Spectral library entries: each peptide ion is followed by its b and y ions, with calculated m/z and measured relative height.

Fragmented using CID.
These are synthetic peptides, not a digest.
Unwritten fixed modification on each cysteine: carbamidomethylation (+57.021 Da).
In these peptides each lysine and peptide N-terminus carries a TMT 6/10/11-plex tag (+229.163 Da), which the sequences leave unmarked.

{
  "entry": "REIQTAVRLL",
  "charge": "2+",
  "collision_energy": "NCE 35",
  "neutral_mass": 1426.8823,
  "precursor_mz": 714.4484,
  "peak_list": [[245.186,20,"y2"],[386.271,180,"b1"],[400.753,10,"y7^2+"],[401.287,40,"y3"],[429.256,50,"b5^2+"],[464.774,140,"b6^2+"],[500.355,80,"y4"],[514.309,250,"b7^2+"],[515.314,120,"b2"],[571.393,669,"y5"],[592.359,829,"b8^2+"],[628.398,210,"b3"],[648.901,999,"b9^2+"],[672.440,90,"y6"],[756.457,70,"b4"],[800.499,80,"y7"],[857.504,40,"b5"],[913.583,260,"y8"],[928.541,90,"b6"],[1027.610,150,"b7"],[1042.625,360,"y9"]]
}

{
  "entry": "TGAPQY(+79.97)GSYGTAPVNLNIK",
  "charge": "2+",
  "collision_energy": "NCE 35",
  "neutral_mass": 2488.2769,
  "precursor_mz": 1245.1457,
  "peak_list": [[376.276,130,"y1"],[388.239,50,"b2"],[459.276,270,"b3"],[489.360,110,"y2"],[556.329,20,"b4"],[603.403,190,"y3"],[684.388,70,"b5"],[716.487,100,"y4"],[830.530,230,"y5"],[927.417,100,"b6"],[929.598,20,"y6"],[967.485,10,"y15^2+"],[984.439,50,"b7"],[1016.011,100,"y16^2+"],[1026.651,999,"y7"],[1051.530,30,"y17^2+"],[1071.471,40,"b8"],[1080.040,40,"y18^2+"],[1097.688,290,"y8"],[1198.736,70,"y9"],[1255.757,170,"y10"],[1291.556,60,"b10"],[1392.603,40,"b11"],[1418.820,120,"y11"],[1463.641,220,"b12"],[1505.853,50,"y12"],[1562.874,110,"y13"],[1659.762,80,"b14"],[1773.805,30,"b15"],[1805.904,20,"y14"],[1886.889,50,"b16"],[1933.962,40,"y15"]]
}

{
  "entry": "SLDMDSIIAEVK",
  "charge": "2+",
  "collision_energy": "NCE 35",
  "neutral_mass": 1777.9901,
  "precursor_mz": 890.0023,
  "peak_list": [[317.202,90,"b1"],[376.276,360,"y1"],[430.286,110,"b2"],[475.344,430,"y2"],[545.313,919,"b3"],[604.387,240,"y3"],[675.424,519,"y4"],[676.354,250,"b4"],[788.508,440,"y5"],[791.381,999,"b5"],[878.413,130,"b6"],[901.592,90,"y6"],[988.624,829,"y7"],[991.497,300,"b7"],[1103.651,160,"y8"],[1104.581,440,"b8"],[1175.618,210,"b9"],[1234.691,619,"y9"],[1304.661,300,"b10"],[1349.718,120,"y10"],[1403.729,180,"b11"],[1462.802,70,"y11"]]
}

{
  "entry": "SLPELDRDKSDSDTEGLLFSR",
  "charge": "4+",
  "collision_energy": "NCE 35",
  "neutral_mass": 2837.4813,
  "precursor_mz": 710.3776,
  "peak_list": [[317.202,20,"b1"],[409.219,20,"y3"],[430.286,60,"b2"],[504.964,20,"b9^3+"],[520.801,20,"b7^2+"],[522.303,50,"y4"],[533.975,10,"b10^3+"],[572.317,999,"b11^3+"],[578.314,120,"b8^2+"],[601.328,20,"b12^3+"],[635.388,30,"y5"],[639.670,699,"b13^3+"],[652.339,280,"y15^3+"],[656.382,160,"b4"],[663.812,10,"y12^2+"],[673.353,40,"b14^3+"],[690.682,10,"y16^3+"],[692.409,140,"y6"],[716.367,20,"b15^3+"],[728.376,240,"y17^3+"],[735.374,100,"b16^3+"],[769.466,20,"b5"],[771.390,10,"y18^3+"],[773.069,150,"b17^3+"],[803.741,20,"y19^3+"],[810.764,150,"b18^3+"],[821.452,40,"y7"],[841.436,20,"y20^3+"],[842.441,90,"y13^2+"],[857.972,20,"b11^2+"],[859.786,60,"b19^3+"],[884.493,130,"b6"],[888.797,120,"b20^3+"],[899.955,30,"y14^2+"],[901.488,20,"b12^2+"],[922.499,260,"y8"],[959.002,20,"b13^2+"],[1037.526,10,"y9"],[1102.558,20,"b16^2+"],[1124.558,230,"y10"],[1159.100,10,"b17^2+"]]
}

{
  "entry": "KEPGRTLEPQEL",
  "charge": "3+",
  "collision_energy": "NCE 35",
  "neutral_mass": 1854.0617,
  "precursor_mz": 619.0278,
  "peak_list": [[294.218,20,"b1^2+"],[358.739,294,"b2^2+"],[486.256,137,"y4"],[513.827,20,"b5^2+"],[564.351,20,"b6^2+"],[587.428,39,"b1"],[620.893,20,"b7^2+"],[685.414,999,"b8^2+"],[716.471,59,"b2"],[733.940,39,"b9^2+"],[797.969,803,"b10^2+"],[813.523,20,"b3"],[862.491,294,"b11^2+"],[1139.605,78,"y10"]]
}

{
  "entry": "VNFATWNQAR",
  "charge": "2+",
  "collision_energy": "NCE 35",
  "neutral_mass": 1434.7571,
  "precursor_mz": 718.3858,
  "peak_list": [[246.156,20,"y2"],[329.239,240,"b1"],[374.215,40,"y3"],[443.282,240,"b2"],[488.258,80,"y4"],[554.270,20,"y9^2+"],[590.350,340,"b3"],[661.387,380,"b4"],[674.337,170,"y5"],[762.435,460,"b5"],[775.385,250,"y6"],[846.422,390,"y7"],[948.514,200,"b6"],[993.490,300,"y8"],[1062.557,200,"b7"],[1107.533,999,"y9"],[1190.616,160,"b8"],[1261.653,250,"b9"]]
}

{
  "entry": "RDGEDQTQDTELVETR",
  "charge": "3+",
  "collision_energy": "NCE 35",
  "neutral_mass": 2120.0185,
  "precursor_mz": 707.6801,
  "peak_list": [[251.153,40,"b2^2+"],[276.167,220,"y2"],[279.664,20,"b3^2+"],[344.185,120,"b4^2+"],[386.271,10,"b1"],[401.698,999,"b5^2+"],[405.209,40,"y3"],[465.728,40,"b6^2+"],[501.298,40,"b2"],[504.278,80,"y4"],[516.251,30,"b7^2+"],[558.320,40,"b3"],[580.281,120,"b8^2+"],[617.362,150,"y5"],[637.794,759,"b9^2+"],[660.326,10,"y11^2+"],[687.362,80,"b4"],[688.318,60,"b10^2+"],[746.404,80,"y6"],[752.839,320,"b11^2+"],[802.389,140,"b5"],[809.381,290,"b12^2+"],[810.871,80,"y14^2+"],[847.452,350,"y7"],[858.916,220,"b13^2+"],[923.437,729,"b14^2+"],[930.448,30,"b6"],[962.479,150,"y8"],[973.961,30,"b15^2+"],[1031.495,10,"b7"],[1090.537,50,"y9"],[1191.585,30,"y10"],[1274.581,10,"b9"],[1319.644,140,"y11"],[1434.671,10,"y12"],[1620.735,10,"y14"]]
}

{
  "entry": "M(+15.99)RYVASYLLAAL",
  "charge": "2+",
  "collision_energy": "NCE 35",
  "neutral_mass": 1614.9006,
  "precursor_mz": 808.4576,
  "peak_list": [[500.344,15,"y5"],[615.331,303,"b8^2+"],[663.408,15,"y6"],[671.873,515,"b9^2+"],[696.370,15,"b3"],[707.392,999,"b10^2+"],[742.910,711,"b11^2+"],[795.438,15,"b4"],[866.476,30,"b5"],[953.508,30,"b6"],[1116.571,61,"b7"],[1229.655,91,"b8"],[1342.739,45,"b9"],[1413.776,15,"b10"]]
}

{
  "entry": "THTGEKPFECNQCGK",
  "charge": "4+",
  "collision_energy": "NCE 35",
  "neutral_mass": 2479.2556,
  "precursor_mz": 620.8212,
  "peak_list": [[285.166,10,"b3^2+"],[297.168,80,"y3^2+"],[313.677,10,"b4^2+"],[361.197,50,"y4^2+"],[371.554,50,"b6^3+"],[376.276,80,"y1"],[378.198,30,"b5^2+"],[403.905,20,"b7^3+"],[418.218,30,"y5^2+"],[433.297,779,"y2"],[452.927,50,"b8^3+"],[468.277,50,"b2"],[495.942,140,"b9^3+"],[498.234,50,"y6^2+"],[549.285,150,"b10^3+"],[556.827,440,"b6^2+"],[569.324,20,"b3"],[575.965,30,"y10^3+"],[593.328,999,"y3"],[605.353,30,"b7^2+"],[629.986,979,"b12^3+"],[636.289,90,"y8^2+"],[683.329,959,"b13^3+"],[684.816,150,"y9^2+"],[702.336,90,"b14^3+"],[721.386,60,"y4"],[743.409,240,"b9^2+"],[755.389,20,"b5"],[823.424,140,"b10^2+"],[835.429,20,"y5"],[863.444,10,"y10^2+"],[880.446,240,"b11^2+"],[944.475,170,"b12^2+"],[995.460,10,"y6"]]
}

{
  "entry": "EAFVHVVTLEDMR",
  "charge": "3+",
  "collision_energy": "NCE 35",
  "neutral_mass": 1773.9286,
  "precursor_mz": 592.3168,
  "peak_list": [[175.119,10,"y1"],[306.159,509,"y2"],[359.213,10,"b1"],[407.226,999,"b5^2+"],[421.186,30,"y3"],[430.250,10,"b2"],[456.761,639,"b6^2+"],[481.752,10,"y8^2+"],[506.295,170,"b7^2+"],[550.229,140,"y4"],[556.819,140,"b8^2+"],[577.318,120,"b3"],[613.361,30,"b9^2+"],[663.313,100,"y5"],[676.387,380,"b4"],[677.882,190,"b10^2+"],[708.869,20,"y12^2+"],[735.396,769,"b11^2+"],[764.361,320,"y6"],[800.916,20,"b12^2+"],[813.446,70,"b5"],[863.429,430,"y7"],[912.514,20,"b6"],[962.498,150,"y8"],[1011.582,20,"b7"]]
}

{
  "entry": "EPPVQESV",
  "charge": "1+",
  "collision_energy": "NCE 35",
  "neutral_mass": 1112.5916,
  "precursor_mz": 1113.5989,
  "peak_list": [[359.213,30,"b1"],[456.266,10,"b2"],[652.387,60,"b4"],[658.341,20,"y6"],[755.393,999,"y7"],[780.445,70,"b5"],[909.488,120,"b6"],[996.520,70,"b7"]]
}

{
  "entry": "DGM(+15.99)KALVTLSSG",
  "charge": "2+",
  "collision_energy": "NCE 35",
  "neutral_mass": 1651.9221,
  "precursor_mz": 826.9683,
  "peak_list": [[345.197,290,"b1"],[363.187,10,"y4"],[464.235,20,"y5"],[545.820,290,"b6^2+"],[549.254,50,"b3"],[563.304,380,"y6"],[595.354,450,"b7^2+"],[626.363,20,"y10^2+"],[645.878,659,"b8^2+"],[654.873,20,"y11^2+"],[676.388,30,"y7"],[702.420,709,"b9^2+"],[745.936,999,"b10^2+"],[747.425,70,"y8"],[789.452,390,"b11^2+"],[906.512,50,"b4"],[977.549,70,"b5"],[1090.633,80,"b6"],[1104.683,30,"y9"],[1189.702,150,"b7"],[1290.749,30,"b8"],[1308.740,180,"y11"],[1403.833,10,"b9"]]
}

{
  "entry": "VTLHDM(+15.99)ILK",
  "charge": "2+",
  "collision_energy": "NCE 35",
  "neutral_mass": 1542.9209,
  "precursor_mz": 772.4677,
  "peak_list": [[329.239,200,"b1"],[376.276,400,"y1"],[430.286,200,"b2"],[489.360,400,"y2"],[543.370,400,"b3"],[680.429,400,"b4"],[749.479,599,"y4"],[795.456,999,"b5"],[864.506,200,"y5"],[1001.565,400,"y6"],[1168.660,200,"b8"],[1215.697,200,"y8"]]
}